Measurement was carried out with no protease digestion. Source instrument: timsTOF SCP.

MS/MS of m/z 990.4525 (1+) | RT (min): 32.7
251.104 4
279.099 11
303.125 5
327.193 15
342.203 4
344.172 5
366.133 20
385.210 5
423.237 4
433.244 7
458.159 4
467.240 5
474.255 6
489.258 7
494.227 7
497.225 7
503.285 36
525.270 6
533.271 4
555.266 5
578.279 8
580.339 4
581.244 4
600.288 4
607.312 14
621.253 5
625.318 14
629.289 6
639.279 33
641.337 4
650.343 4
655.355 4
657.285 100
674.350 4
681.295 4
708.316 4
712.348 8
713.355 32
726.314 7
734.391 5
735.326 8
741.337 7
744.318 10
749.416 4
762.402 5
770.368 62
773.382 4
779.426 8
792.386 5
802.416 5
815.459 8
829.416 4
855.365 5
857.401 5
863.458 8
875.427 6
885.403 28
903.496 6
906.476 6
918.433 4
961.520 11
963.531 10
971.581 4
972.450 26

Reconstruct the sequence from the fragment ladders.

The precursor sits at m/z 990.4525 with charge 1+, so the neutral mass is 989.445 Da.

y series, C-terminal end first, starting from the mass of water plus a proton (19.018):
y 497.225: +478.207 = residues left unassigned
y 625.318: +128.093 = K
y 712.348: +87.030 = S
y 875.427: +163.079 = Y
Intact peptide (MH+) less the final y ion: 115.03 = D

The b-ion series, read from the N-terminus, with a start of 1.007 (one proton):
b2 279.099: +278.092 = possibly D + Y, or F + M, or M + M(+15.99) (order not shown)
b3 366.133: +87.034 = S
b4 494.227: +128.094 = K
b5 657.285: +163.058 = Y
b6 770.368: +113.083 = L/I
b7 885.403: +115.035 = D
Subtracting water and the last b ion from MH+: 87.04 = S

Match = DYSKYLDS, mass (calc.) = 989.434 Da. The mass differences alone cannot distinguish L from I.

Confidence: 0.99
Annotation:
497.225 → y4
625.318 → y5
712.348 → y6
875.427 → y7
279.099 → b2
366.133 → b3
494.227 → b4
657.285 → b5
770.368 → b6
885.403 → b7
607.312 → y5-H2O
857.401 → y7-H2O
639.279 → b5-H2O
251.104 → a2
629.289 → a5
972.450 → parent-H2O